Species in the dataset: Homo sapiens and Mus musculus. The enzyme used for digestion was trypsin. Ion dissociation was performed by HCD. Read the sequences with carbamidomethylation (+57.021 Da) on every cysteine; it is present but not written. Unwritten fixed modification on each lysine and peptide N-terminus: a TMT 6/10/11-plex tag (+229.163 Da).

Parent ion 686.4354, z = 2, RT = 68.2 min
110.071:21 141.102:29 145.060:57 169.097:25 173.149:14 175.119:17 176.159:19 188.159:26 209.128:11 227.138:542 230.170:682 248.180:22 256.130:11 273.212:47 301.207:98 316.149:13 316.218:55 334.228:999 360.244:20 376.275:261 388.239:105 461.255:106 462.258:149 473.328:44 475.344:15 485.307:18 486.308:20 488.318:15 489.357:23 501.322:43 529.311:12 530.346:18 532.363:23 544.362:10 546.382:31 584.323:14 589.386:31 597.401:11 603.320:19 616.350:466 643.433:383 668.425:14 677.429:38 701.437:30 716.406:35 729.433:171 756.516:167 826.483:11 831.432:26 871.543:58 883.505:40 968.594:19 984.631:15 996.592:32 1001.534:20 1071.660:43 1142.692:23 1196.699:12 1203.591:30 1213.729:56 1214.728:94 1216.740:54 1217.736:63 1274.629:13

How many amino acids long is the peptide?
Residues: 9.

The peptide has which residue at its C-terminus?
K, lysine.

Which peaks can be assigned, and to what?
y1	376.275
y2	489.357
y3	546.382
y4	643.433
y5	756.516
y6	871.543
y7	984.631
y8	1071.660
b1	301.207
b2	388.239
b3	501.322
b4	616.350
b5	729.433
b6	826.483
b7	883.505
b8	996.592
a1	273.212
a2	360.244
a3	473.328
a5	701.437
a8	968.594
prec-H2O²⁺	677.429
int SID	316.149
intact tag	230.170

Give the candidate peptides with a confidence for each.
{"ASIDLPGIK": "confident"}

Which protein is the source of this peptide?
DNA damage-binding protein 1 (DDB1, Q16531, Homo sapiens), residues 400 to 408 (not unique: other genes encoding it, 1).

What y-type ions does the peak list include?
y1, y2, y3, y4, y5, y6, y7 and y8.